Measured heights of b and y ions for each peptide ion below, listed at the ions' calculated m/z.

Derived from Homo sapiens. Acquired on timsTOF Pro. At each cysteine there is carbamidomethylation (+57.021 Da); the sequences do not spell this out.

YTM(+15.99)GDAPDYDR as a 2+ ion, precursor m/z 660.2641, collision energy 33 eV
265.118; 335 <b2> | 290.146; 145 <y2> |
412.154; 71 <b3> | 453.209; 135 <y3> |
469.175; 61 <b4> | 568.236; 78 <y4> |
584.202; 193 <b5> | 655.239; 137 <b6> |
665.289; 999 <y5> | 736.326; 588 <y6> |
851.353; 186 <y7> | 867.319; 73 <b8> |
908.374; 507 <y8> | 1055.410; 340 <y9> |
1156.458; 191 <y10>

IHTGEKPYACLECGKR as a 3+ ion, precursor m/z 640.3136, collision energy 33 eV
251.150; 547 <b2> | 303.214; 421 <y2> |
352.198; 302 <b3> | 382.208; 584 <b7^2+> |
461.715; 635 <y7^2+> | 499.259; 540 <b9^2+> |
520.266; 320 <y4> | 579.274; 390 <b10^2+> |
627.292; 792 <y10^2+> | 649.309; 352 <y5> |
666.357; 63 <b6> | 691.339; 490 <y11^2+> |
762.393; 358 <y6> | 763.410; 402 <b7> |
780.353; 232 <b13^2+> | 784.371; 459 <y13^2+> |
834.895; 999 <y14^2+> | 903.425; 383 <y15^2+> |
922.423; 383 <y7> | 926.473; 145 <b8> |
993.460; 509 <y8> | 1156.524; 75 <y9> |
1157.541; 151 <b10> | 1253.577; 704 <y10>

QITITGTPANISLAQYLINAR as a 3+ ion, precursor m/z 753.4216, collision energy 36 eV
242.150; 788 <b2> | 343.198; 283 <b3> |
360.199; 680 <y3> | 375.219; 626 <y6^2+> |
456.282; 415 <b4> | 473.283; 987 <y4> |
557.329; 235 <b5> | 586.367; 662 <y5> |
614.351; 403 <b6> | 631.367; 385 <y11^2+> |
715.398; 620 <b7> | 749.430; 999 <y6> |
772.433; 150 <y14^2+> | 812.451; 175 <b8> |
877.489; 728 <y7> | 883.488; 596 <b9> |
948.526; 566 <y8> | 997.531; 385 <b10> |
1061.610; 343 <y9> | 1065.599; 295 <y20^2+> |
1110.615; 241 <b11> | 1148.642; 481 <y10> |
1197.647; 211 <b12>

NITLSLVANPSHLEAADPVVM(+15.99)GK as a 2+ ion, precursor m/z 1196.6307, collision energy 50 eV
351.170; 463 <y3> | 450.238; 563 <y4> |
529.298; 999 <b5> | 646.359; 381 <y6> |
761.386; 509 <y7> | 832.423; 236 <y8> |
926.531; 581 <b9> | 1489.801; 263 <b14>